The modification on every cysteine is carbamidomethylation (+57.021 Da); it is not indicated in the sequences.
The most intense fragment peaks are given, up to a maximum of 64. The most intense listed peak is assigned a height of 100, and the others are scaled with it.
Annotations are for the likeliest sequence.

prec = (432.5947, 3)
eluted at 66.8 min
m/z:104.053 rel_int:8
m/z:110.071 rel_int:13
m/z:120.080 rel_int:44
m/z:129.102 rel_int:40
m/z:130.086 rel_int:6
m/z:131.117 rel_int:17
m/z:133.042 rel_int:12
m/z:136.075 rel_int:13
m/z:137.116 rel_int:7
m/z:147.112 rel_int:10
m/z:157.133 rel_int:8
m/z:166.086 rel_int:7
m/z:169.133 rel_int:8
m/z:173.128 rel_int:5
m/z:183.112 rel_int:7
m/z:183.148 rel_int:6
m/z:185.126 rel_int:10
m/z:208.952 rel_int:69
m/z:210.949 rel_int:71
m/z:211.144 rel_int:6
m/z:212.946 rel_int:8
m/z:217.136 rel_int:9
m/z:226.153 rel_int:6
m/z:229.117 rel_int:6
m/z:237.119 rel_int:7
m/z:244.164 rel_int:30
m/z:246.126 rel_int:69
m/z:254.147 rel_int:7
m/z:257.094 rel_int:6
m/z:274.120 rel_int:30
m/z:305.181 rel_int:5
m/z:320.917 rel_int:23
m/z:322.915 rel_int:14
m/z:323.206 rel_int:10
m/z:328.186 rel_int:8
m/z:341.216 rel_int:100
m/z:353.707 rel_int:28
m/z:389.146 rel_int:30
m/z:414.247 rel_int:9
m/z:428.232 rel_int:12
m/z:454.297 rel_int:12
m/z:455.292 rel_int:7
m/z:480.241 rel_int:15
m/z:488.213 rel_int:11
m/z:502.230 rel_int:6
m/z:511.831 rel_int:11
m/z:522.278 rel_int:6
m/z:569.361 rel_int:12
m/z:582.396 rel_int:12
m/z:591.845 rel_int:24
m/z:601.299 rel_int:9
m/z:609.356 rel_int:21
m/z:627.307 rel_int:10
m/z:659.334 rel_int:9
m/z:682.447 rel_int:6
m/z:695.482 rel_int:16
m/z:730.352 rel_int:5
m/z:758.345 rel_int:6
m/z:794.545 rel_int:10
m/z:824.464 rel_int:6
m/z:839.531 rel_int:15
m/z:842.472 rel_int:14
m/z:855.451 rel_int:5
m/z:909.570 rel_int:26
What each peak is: y1 (147.11); y2 (244.16); y3 (341.22); y4 (454.30); y5 (582.40); y6 (695.48); y7 (794.55); y8 (909.57); y8^2+ (455.29); y9^2+ (511.83); y10^2+ (591.85); b2 (274.12); b4 (502.23); b5 (601.30); b7 (842.47); y1-H2O (129.10); y1-NH3 (130.09); y2-H2O (226.15); y3-H2O (323.21); b7-H2O (824.46); a2 (246.13); int LDV (328.19); int CLD (389.15); int CLDV (488.21); imm. C(cam) (133.04)
Leading candidate: ICLDVLKLPPK
Conf.: almost certain, 99%
Modified residues: only the fixed ones; Formula: C60H106N14O15S; Share of listed intensity explained: 49%; Backbone bonds with an ion: 10 of 10; Protein: Ubiquitin-conjugating enzyme E2 T (UBE2T, Q9NPD8); Location: 85-95; Taxon: Homo sapiens

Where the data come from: Sampled organism(s): Homo sapiens. The sample: extract: whole proteome; method: triplex SILAC (light/medium/heavy), basic reversed-phase fractionation, Q Exactive; silac mix: light lenalidomide 1 uM, medium lenalidomide 10 uM, heavy DMSO; fraction: 23. Proteins were cut into peptides with trypsin. Fragmentation was done with HCD.